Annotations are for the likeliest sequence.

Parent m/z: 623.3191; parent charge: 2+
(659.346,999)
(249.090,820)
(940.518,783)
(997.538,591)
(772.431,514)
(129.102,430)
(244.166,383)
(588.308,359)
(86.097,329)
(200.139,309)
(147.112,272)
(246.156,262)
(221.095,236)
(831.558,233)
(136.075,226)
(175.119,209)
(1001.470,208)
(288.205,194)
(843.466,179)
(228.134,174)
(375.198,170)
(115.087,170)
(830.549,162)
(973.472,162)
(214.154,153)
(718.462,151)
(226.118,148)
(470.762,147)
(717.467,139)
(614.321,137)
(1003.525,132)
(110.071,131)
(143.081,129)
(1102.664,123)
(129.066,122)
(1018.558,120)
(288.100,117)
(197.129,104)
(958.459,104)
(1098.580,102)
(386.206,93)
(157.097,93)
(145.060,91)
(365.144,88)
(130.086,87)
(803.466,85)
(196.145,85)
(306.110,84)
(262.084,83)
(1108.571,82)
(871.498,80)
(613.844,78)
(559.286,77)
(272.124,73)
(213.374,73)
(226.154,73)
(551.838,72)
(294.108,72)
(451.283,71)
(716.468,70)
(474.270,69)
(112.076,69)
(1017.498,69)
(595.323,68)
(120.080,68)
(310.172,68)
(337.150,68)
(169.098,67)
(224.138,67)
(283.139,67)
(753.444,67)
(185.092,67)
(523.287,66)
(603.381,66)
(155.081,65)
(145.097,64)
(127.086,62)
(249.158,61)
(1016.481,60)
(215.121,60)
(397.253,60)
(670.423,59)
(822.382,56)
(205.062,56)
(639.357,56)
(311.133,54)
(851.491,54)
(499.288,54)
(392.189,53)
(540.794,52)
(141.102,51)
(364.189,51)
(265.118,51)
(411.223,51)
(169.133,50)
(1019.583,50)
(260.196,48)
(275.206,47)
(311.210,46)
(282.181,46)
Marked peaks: 175.119: y1 +R | 246.156: y2 +A | 375.198: y3 +E | 474.270: y4 +V | 588.308: y5 +N | 659.346: y6 +A | 772.431: y7 +L | 843.466: y8 +A | 940.518: y9 +P | 470.762: y9++ | 997.538: y10 +G | 1098.580: y11 +T | 249.090: b2 +M(+15.99)T | 306.110: b3 +G | 540.794: y11-H2O++ | 185.092: b2-CH4SO | 288.100: b3-H2O | 523.287: b6-CH4SO | 221.095: a2 | 127.086: internal-GP-CO | 141.102: internal-PA-CO | 155.081: internal-GP | 169.098: internal-PA | 226.118: internal-GPA | 282.181: internal-PAL | 86.097: imm(L/I)
Putative IDs:
1) M(+15.99)TGPALANVEAR, 0.99
Mods: oxidation on M1; Formula: C51H88N16O18S; Calculated mass: 1244.6183 Da; Mass error: +4.3 ppm; Backbone bonds with an ion: 11 of 11; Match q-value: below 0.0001; Observed mass: 1244.624 Da; Order taken from the database: none

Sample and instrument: The sample is from Maribacter sp. MAR_2009_72. Experimental condition: strain: MAR_2009_72 (DSM 29384); material: cells; medium: HaHa_100V with 0.3 g/L casamino acids; treatment: galactose; dose: 2 g/L; time: harvest at OD600 0.25. Proteins were cut into peptides with trypsin. MS2 spectra: HCD, acquired on Q Exactive HF.